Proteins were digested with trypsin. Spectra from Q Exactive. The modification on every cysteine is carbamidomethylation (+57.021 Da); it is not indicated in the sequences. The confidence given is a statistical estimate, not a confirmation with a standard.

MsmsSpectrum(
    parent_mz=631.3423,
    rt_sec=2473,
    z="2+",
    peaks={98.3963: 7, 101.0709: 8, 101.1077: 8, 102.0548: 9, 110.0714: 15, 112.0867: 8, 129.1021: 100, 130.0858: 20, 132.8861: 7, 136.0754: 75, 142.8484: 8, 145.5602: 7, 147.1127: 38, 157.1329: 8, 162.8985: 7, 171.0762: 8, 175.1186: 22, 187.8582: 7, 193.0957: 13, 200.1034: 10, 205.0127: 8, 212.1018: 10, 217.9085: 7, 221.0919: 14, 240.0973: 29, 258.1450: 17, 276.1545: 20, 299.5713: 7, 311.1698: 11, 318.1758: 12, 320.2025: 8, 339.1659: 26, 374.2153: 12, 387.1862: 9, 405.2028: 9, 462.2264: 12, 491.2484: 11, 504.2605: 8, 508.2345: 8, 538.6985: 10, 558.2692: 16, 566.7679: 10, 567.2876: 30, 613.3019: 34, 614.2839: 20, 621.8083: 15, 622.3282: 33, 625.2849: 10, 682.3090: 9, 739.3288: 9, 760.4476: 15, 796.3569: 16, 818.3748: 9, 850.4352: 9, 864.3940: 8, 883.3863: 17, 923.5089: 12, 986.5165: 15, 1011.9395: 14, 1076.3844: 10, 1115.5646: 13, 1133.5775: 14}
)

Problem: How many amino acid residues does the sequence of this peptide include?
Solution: 10 amino acid residues.

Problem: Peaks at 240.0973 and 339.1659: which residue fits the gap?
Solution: Gap of 99.0686 observed, consistent with residue mass 99.0684 for valine (V).

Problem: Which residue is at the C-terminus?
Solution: Residue: lysine (K).

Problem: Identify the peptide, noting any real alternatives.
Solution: {"[Gln->pyro-Glu]-QQVYKKVEEK": "confident, 99%"}

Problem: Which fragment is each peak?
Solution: 129.1021: y1-H2O, 136.0754: imm Y, 147.1127: y1, 613.3019: b5-NH3, 622.3282: precursor-H2O++, 240.0973: b2, 339.1659: b3, 130.0858: y1-NH3, 276.1545: y2, 258.1450: y2-H2O, 760.4476: y6, 986.5165: b8, 1115.5646: b9, 923.5089: y7, 311.1698: a3, 212.1018: a2, 387.1862: y3-H2O, 102.0548: imm E, 405.2028: y3, 101.1077: imm K, 504.2605: y4, 101.0709: imm Q
Another precursor seems to contribute: YGSGGGSKGGSISGGGYGSGGGK (3+, m/z 630.96): 221.0919: b2, 318.1758: y4, 462.2264: y6, 682.3090: y8, 739.3288: y9, 796.3569: y10, 883.3863: y11